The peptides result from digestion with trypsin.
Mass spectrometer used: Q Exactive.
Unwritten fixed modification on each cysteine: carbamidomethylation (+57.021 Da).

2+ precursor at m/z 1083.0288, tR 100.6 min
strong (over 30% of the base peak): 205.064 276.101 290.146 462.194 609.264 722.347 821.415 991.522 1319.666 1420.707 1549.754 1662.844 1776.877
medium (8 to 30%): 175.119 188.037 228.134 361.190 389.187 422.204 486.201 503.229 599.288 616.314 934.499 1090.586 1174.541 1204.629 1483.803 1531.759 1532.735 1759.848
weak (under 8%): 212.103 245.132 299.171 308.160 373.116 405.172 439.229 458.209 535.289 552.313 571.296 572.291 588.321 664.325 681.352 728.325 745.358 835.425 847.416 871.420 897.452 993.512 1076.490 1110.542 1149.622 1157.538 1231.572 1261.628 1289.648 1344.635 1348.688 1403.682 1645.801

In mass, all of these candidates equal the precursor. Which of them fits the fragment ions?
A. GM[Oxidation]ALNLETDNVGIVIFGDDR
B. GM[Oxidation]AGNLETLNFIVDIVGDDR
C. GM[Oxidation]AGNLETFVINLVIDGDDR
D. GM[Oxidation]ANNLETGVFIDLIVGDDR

GM[Oxidation]ALNLETDNVGIVIFGDDR, listed as A. Ion types: b and y; matched: 25 for A, 6 for B, 6 for C and 6 for D.

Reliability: 99%
Peaks accounted for: 175.119 -> y1 | 205.064 -> b2 | 212.103 -> b3-CH4SO | 228.134 -> internal-LN | 276.101 -> b3 | 290.146 -> y2 | 299.171 -> internal-ALN | 361.190 -> a4 | 389.187 -> b4 | 405.172 -> y3 | 439.229 -> b5-CH4SO | 462.194 -> y4 | 486.201 -> b5-NH3 | 503.229 -> b5 | 552.313 -> b6-CH4SO | 588.321 -> a6 | 599.288 -> b6-NH3 | 609.264 -> y5 | 616.314 -> b6 | 722.347 -> y6 | 728.325 -> b7-NH3 | 745.358 -> b7 | 821.415 -> y7 | 934.499 -> y8 | 991.522 -> y9 | 1090.586 -> y10 | 1110.542 -> b11-CH4SO | 1174.541 -> b11 | 1204.629 -> y11 | 1231.572 -> b12 | 1319.666 -> y12 | 1344.635 -> b13 | 1403.682 -> y13-NH3 | 1420.707 -> y13 | 1532.735 -> y14-NH3 | 1549.754 -> y14 | 1645.801 -> y15-NH3 | 1662.844 -> y15 | 1759.848 -> y16-NH3 | 1776.877 -> y16